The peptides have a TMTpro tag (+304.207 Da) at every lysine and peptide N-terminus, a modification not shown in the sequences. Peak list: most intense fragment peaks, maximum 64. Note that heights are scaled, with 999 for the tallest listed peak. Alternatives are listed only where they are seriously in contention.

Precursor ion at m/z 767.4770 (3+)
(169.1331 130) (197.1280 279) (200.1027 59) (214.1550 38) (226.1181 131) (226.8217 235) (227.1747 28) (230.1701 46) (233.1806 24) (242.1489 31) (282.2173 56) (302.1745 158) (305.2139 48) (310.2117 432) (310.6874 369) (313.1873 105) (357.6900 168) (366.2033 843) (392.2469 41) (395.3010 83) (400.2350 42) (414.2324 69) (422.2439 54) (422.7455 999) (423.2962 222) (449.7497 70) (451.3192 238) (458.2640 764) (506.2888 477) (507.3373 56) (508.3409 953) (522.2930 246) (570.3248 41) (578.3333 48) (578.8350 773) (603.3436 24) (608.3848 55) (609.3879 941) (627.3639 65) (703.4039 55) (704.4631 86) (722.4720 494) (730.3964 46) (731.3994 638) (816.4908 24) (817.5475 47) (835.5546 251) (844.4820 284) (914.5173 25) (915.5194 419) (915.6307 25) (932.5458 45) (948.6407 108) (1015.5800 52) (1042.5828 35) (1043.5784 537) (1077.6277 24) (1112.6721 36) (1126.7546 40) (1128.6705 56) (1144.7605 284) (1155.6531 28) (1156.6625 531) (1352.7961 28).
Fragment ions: 169.1331: int(PV-28); 197.1280: int(PV); 200.1027: int(AQ); 214.1550: int(QL-28); 226.1181: int(PQ); 227.1747: int(IL); 242.1489: int(QL); 305.2139: intact tag; 310.2117: int(LPV); 313.1873: int(QLA); 392.2469: b1; 423.2962: int(LPVI); 451.3192: y1; 506.2888: b2; 508.3409: y2; 603.3436: b3; 609.3879: y3; 703.4039: a4; 704.4631: y4-18; 722.4720: y4; 731.3994: b4; 816.4908: a5; 817.5475: y5-18; 835.5546: y5; 844.4820: b5; 915.5194: b6; 948.6407: y6; 1015.5800: a7; 1043.5784: b7; 1126.7546: y8-18; 1128.6705: a8; 1144.7605: y8; 1156.6625: b8
Peptide: SNPQLAQLPVILLTGK - secure, 99%
Formula: C93[13C]14H184N22[15N]4O28; Theoretical neutral mass: 2299.4124 Da; Backbone bonds with an ion: 14 of 15; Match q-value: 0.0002; From protein: Two-component system sensor histidine kinase/response regulator, hybrid ('one-component system') (afsQ, Q6MHL4); Measured neutral mass: 2299.409 Da

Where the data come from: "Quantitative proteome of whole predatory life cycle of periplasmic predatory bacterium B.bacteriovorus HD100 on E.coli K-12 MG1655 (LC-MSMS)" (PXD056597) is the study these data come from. Source species: Bdellovibrio bacteriovorus HD100. The protease used was trypsin. Acquired on Orbitrap Fusion Lumos.